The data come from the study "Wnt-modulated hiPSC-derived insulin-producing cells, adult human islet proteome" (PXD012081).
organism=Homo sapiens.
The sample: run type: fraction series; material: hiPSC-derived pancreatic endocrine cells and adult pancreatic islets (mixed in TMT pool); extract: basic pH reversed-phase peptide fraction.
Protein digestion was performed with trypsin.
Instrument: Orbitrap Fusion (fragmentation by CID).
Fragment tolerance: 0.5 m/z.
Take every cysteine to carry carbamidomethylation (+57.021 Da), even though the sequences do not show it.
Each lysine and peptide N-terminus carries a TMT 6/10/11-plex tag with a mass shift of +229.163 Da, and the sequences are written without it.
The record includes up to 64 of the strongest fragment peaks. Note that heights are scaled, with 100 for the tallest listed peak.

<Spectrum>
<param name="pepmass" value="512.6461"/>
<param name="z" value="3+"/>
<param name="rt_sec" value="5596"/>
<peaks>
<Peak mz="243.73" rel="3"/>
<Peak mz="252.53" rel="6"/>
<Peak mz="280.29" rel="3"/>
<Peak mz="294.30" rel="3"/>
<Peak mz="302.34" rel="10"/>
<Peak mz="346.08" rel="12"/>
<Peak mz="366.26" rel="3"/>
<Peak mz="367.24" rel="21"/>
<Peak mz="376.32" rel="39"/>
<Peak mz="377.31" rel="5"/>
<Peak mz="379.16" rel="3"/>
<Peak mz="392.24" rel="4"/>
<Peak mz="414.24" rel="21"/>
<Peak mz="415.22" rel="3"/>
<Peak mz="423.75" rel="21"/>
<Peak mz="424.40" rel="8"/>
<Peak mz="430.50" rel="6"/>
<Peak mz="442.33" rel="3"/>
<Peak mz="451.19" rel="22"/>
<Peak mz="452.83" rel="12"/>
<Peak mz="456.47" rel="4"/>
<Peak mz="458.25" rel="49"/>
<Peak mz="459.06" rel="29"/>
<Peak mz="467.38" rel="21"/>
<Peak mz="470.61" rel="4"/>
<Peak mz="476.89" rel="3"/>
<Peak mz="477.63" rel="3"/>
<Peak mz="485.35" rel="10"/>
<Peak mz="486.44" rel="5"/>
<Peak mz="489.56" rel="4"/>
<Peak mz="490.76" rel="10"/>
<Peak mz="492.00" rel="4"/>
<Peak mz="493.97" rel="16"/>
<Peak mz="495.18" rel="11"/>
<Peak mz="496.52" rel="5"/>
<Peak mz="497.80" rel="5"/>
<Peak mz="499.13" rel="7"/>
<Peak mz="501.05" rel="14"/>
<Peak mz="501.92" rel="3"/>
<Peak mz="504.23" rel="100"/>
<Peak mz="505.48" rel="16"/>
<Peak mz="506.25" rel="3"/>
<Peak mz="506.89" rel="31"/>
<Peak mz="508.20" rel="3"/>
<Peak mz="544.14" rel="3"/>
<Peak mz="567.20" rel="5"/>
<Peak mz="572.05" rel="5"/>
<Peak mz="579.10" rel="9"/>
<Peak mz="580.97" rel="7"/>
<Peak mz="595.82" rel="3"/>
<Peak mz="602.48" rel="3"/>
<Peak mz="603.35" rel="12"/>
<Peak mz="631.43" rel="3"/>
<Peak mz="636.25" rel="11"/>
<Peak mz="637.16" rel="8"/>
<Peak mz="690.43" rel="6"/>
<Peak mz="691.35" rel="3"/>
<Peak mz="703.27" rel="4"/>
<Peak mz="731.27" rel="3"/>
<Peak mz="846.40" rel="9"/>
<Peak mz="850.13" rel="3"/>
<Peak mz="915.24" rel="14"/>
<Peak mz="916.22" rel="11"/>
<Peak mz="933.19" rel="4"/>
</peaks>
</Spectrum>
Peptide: LLYAGADVQK, 95%
Elemental formula: C65[13C]8H120N14[15N]2O19
Explained peaks: 302.34 y3^2, 376.32 y1, 377.31 y1 iso1, 423.75 y6^2, 456.47 b2, 458.25 b7-H2O^2, 467.38 b7^2, 504.23 y2, 506.89 parent-H2O^3, 603.35 y3, 690.43 b4, 691.35 b4 iso1, 846.40 y6